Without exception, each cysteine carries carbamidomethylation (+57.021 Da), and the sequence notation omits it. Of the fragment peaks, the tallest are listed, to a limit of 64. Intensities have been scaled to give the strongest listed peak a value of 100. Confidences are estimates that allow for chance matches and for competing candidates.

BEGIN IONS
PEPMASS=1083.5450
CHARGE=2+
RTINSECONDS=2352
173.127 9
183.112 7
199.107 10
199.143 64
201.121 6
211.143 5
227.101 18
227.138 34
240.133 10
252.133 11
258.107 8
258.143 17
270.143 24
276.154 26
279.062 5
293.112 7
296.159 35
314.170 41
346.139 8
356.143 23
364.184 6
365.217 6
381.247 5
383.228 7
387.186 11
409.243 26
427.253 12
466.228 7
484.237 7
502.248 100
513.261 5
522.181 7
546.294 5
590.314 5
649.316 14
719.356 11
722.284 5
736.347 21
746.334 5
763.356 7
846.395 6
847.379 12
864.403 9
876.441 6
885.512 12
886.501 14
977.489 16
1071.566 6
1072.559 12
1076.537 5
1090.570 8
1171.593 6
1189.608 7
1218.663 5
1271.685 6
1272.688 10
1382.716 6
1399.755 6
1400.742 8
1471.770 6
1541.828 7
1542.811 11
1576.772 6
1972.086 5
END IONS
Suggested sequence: (+26.02)-TVSLYENDKLIQSFPEEK
Estimated confidence: fairly confident, 90%
Modified residues: an acetaldehyde adduct on the N-terminus | Explained intensity: 73% | From protein: beta-N-acetylhexosaminidase (Fjoh_4808, A5FAG5) | Location: 643-660 | Order not shown by the fragments: T1-V2, N7-D8, P15-E16, E17-K18
Peak assignments:
- y(2), 276.15
- y(4), 502.25
- y(5), 649.32
- y(6), 736.35
- y(7), 864.40
- y(8), 977.49
- y(9), 1090.57
- y(10), 1218.66
- y(13), 1576.77
- b(2), 227.14
- b(3), 314.17
- b(4), 427.25
- b(5), 590.31
- b(6), 719.36
- b(10), 1189.61
- y(2)-H2O, 258.14
- y(3)-H2O, 387.19
- y(4)-H2O, 484.24
- y(7)-H2O, 846.40
- y(7)-NH3, 847.38
- y(9)-H2O, 1072.56
- b(3)-H2O, 296.16
- b(4)-H2O, 409.24
- b(10)-H2O, 1171.59
- a(2), 199.14
- int. SL-CO, 173.13
- int. SL-H2O, 183.11
- int. PE-CO, 199.11
- int. SL, 201.12
- int. PE, 227.10
- int. YE, 293.11
- int. PEE, 356.14
- int. SLY, 364.18
- int. YEND, 522.18

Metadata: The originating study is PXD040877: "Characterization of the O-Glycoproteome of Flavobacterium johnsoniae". Species sampled: Flavobacterium johnsoniae UW101. Sample details: strain: UW101; material: soluble fraction; extract: SDS-PAGE gel bands, trypsin digest. The peptides result from digestion with trypsin. For these measurements the instrument was Orbitrap Fusion Lumos.